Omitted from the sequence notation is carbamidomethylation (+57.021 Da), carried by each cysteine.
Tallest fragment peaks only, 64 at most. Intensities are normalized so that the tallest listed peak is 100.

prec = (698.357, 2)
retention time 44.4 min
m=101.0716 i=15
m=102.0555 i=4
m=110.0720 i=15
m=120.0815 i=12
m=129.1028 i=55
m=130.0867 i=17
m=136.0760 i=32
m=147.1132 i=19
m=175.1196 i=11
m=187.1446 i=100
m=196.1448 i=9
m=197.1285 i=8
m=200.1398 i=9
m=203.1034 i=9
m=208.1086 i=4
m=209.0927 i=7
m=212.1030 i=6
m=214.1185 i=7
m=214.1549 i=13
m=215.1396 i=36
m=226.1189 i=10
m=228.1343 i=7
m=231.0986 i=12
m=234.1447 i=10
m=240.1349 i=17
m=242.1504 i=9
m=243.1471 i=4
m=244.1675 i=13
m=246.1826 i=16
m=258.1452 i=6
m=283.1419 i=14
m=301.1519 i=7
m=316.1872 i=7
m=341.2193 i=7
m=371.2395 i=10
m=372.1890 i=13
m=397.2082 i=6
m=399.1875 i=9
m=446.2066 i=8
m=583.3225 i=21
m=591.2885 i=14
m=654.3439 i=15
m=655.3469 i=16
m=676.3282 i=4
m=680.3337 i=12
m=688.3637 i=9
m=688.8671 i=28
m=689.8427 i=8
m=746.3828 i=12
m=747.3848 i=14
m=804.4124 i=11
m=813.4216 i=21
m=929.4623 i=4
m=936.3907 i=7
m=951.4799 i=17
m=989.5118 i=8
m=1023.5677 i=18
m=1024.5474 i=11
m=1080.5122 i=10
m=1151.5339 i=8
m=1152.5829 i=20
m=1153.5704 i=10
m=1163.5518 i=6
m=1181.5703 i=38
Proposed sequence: TITEFDGEKEVK (prob. 0.99)
Modified residues: none
Matched intensity: 40%
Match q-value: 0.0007
Taxon: Nematostella vectensis
Order taken from the database: T1-I2, D6-E10
Assignments: 102.06 immonium E; 120.08 immonium F; 129.10 y1-H2O+; 130.09 y1-NH3+; 147.11 y1+; 187.14 a2+; 197.13 b2-H2O+; 215.14 b2+; 246.18 y2+; 316.19 b3+; 591.29 y10++; 689.84 precursor-NH3++; 804.41 y7+; 951.48 y8+; 1163.55 y10-H2O+; 1181.57 y10+

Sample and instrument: Organism(s): Nematostella vectensis. Recorded for this sample: material: whole polyps (3 females pooled); strain: North Carolina population; treatment: control (20 °C, normal conditions). The proteins were cleaved with trypsin. MS instrument: Q Exactive | fragmentation: HCD.